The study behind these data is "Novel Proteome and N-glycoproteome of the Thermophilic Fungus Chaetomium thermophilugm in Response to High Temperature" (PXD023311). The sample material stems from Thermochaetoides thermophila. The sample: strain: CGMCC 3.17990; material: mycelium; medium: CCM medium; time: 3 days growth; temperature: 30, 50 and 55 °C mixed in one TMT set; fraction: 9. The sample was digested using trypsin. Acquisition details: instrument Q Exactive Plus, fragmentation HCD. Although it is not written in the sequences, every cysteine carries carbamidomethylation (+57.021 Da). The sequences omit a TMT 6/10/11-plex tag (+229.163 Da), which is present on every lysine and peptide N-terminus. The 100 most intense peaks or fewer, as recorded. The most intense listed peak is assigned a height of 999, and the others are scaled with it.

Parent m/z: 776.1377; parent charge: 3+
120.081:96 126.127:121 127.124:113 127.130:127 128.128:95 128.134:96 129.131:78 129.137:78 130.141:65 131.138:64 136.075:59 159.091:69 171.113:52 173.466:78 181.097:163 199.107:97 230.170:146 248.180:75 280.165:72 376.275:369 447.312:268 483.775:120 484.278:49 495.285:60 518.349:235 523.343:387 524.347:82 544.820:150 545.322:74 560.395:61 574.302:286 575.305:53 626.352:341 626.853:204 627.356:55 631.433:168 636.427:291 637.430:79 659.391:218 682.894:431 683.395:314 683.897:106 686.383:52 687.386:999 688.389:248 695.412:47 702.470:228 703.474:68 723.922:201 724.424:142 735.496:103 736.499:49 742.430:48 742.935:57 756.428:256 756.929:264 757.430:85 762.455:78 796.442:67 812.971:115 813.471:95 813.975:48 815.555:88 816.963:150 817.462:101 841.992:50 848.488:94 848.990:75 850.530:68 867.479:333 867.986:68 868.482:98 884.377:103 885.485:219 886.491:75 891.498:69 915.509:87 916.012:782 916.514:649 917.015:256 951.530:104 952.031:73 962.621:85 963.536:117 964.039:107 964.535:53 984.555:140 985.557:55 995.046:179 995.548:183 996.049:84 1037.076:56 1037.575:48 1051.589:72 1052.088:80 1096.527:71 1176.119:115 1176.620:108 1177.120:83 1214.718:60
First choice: DKDTAVYLFLAIAAK (99%)
Modified residues: only the fixed ones; Molecular formula: C101[13C]12H183N20[15N]3O28; Calculated mass: 2325.3917 Da; Order taken from the database: D1-A5
Fragment ions: y1 = 376.275, y2 = 447.312, y3 = 518.349, y4 = 631.433, y5 = 702.470, y6 = 815.555, y7 = 962.621, b5(2+) = 495.285, b6(2+) = 544.820, b7(2+) = 626.352, b8(2+) = 682.894, b9(2+) = 756.428, b10(2+) = 812.971, b11(2+) = 848.488, F immonium = 120.081, Y immonium = 136.075, cleaved tag = 230.170, reporter = 126.127, reporter = 127.124, reporter = 127.130, reporter = 128.128, reporter = 128.134, reporter = 129.131, reporter = 129.137, reporter = 130.141, reporter = 131.138, b6(2+) 13C = 545.322, b7(2+) 13C = 626.853, b7(2+) 13C2 = 627.356, b8(2+) 13C = 683.395, b8(2+) 13C2 = 683.897, y5 13C = 703.474, b9(2+) 13C = 756.929, b9(2+) 13C2 = 757.430, b10(2+) 13C = 813.471, b10(2+) 13C2 = 813.975, b11(2+) 13C = 848.990